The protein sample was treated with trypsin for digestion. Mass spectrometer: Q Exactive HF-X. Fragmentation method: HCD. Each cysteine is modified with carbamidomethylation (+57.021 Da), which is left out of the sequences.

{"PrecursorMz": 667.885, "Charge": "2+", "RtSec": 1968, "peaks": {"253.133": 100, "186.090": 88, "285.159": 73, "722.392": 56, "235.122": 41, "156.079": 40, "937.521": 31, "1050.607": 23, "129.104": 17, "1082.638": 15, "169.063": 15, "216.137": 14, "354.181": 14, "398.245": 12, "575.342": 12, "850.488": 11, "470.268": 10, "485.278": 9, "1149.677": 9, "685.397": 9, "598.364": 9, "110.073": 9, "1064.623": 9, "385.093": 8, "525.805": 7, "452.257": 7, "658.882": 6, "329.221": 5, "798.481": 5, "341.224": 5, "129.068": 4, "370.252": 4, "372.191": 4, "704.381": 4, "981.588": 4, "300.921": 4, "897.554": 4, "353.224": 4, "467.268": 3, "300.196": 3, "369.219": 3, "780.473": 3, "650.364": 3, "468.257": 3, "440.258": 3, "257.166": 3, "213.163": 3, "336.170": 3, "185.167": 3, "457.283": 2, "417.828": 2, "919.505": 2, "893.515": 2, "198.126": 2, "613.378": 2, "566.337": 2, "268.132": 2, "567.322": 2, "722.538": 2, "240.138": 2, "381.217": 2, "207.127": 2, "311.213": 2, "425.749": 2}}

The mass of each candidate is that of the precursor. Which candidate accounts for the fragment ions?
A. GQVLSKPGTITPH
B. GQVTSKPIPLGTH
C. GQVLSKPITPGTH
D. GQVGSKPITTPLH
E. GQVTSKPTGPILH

Select A (GQVLSKPGTITPH).

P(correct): 0.99
Fragment ions:
110.073 → imm(H)
156.079 → y1
169.063 → b2-NH3
185.167 → internal-VL-CO
186.090 → b2
198.126 → internal-SK-H2O
213.163 → internal-VL
216.137 → internal-SK
235.122 → y2-H2O
253.133 → y2
257.166 → a3
268.132 → b3-NH3
285.159 → b3
300.196 → internal-VLS
311.213 → internal-LSK-H2O
329.221 → internal-LSK
336.170 → y3-H2O
341.224 → internal-QVL
354.181 → y3
369.219 → internal-PGTI
370.252 → a4
381.217 → b4-NH3
398.245 → b4
425.749 → y8^2+
457.283 → a5
467.268 → y4
470.268 → internal-PGTIT
485.278 → b5
525.805 → y10^2+
566.337 → y11-H2O^2+
567.322 → internal-PGTITP
575.342 → y11^2+
613.378 → b6
658.882 → prec-H2O^2+
704.381 → y7-H2O
722.392 → y7
850.488 → y8
919.505 → y9-H2O
937.521 → y9
981.588 → b10
1050.607 → y10
1064.623 → b11-H2O
1082.638 → b11
1149.677 → y11